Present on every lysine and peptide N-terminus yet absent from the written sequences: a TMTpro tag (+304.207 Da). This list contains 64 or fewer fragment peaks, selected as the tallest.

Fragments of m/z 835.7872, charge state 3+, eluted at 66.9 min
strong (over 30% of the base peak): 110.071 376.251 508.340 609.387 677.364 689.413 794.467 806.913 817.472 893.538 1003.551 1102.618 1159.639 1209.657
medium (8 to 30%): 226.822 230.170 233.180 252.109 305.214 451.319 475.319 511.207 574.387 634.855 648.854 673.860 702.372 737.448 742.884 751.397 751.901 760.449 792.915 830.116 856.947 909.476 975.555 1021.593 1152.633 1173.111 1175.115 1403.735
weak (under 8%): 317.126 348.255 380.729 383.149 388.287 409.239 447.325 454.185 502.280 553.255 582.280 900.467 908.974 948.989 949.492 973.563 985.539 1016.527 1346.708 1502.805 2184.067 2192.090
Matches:
- AVVDAGWVGHGMQVGQTGK (0.99)
Intensity explained: 84%
Backbone bonds with an ion: 18 of 18
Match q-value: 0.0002
Species: Bdellovibrio bacteriovorus
Neutral mass: 2504.340 Da
Peak assignments: 794.467 [y5], 817.472 [b6], 677.364 [b11 2+], 689.413 [b4], 609.387 [y3], 508.340 [y2], 893.538 [y6], 1003.551 [b7], 1159.639 [b9], 1209.657 [y9], 806.913 [b13 2+], 1102.618 [b8], 110.071 [imm. H], 376.251 [b1], 475.319 [b2], 975.555 [a7], 742.884 [b12 2+], 760.449 [b5], 648.854 [b10 2+], 1021.593 [y7], 574.387 [b3], 751.901 [y12 2+], 673.860 [y10 2+], 451.319 [y1], 737.448 [y4], 830.116 [p-NH3 3+], 1403.735 [y11], 1152.633 [y8], 702.372 [y11 2+], 305.214 [tag ion], 252.109 [int. GHG], 909.476 [y15 2+ 13C], 949.492 [b16 2+ 13C], 348.255 [a1], 908.974 [y15 2+], 1346.708 [y10], 317.126 [int. GMQ], 454.185 [int. HGMQ], 447.325 [a2], 985.539 [b7-H2O], 948.989 [b16 2+], 900.467 [y15-NH3 2+], 1502.805 [y12], 383.149 [int. GHGM]

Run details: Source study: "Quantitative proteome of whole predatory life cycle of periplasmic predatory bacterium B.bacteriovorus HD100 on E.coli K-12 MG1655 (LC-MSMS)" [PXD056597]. Sample source (organism): Bdellovibrio bacteriovorus HD100. Sample conditions: strain: HD100 and K-12 MG1655; material: cell pellet; genotype: wild type; medium: Ca/HEPES buffer. Protein cleavage by trypsin. Instrument = Orbitrap Fusion Lumos.